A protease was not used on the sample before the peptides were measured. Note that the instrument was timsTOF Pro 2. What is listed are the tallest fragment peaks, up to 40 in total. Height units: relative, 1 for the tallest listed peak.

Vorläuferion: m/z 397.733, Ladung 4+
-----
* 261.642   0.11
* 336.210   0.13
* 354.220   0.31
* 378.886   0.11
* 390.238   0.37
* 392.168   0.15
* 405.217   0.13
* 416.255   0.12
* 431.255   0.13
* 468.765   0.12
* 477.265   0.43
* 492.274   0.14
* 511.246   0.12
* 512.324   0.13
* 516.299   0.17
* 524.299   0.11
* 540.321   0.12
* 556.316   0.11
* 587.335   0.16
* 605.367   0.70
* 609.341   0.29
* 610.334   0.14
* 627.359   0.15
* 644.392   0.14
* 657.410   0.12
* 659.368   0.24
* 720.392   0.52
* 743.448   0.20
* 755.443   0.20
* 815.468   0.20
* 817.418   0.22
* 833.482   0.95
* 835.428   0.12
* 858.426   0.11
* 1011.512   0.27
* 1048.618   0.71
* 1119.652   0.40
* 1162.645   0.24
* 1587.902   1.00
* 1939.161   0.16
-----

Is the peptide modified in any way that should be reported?
Negative.

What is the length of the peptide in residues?
It contains 14 residues.

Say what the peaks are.
- b3-H2O, 354.220
- y3, 390.238
- int. KSSK, 431.255
- y4, 477.265
- b9^2, 492.274
- a5, 512.324
- y9-NH3^2, 516.299
- b5, 540.321
- b10^2, 556.316
- y5-H2O, 587.335
- y5, 605.367
- b6-H2O, 609.341
- b6-NH3, 610.334
- b6, 627.359
- y6, 720.392
- b7, 755.443
- y7-H2O, 815.468
- y7, 833.482
- y9, 1048.618
- y10, 1119.652
- precursor, 1587.902

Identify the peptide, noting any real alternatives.
RKSPASKLDKSSKR [0.99]

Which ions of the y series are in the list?
y3, y4, y5, y6, y7, y9 and y10.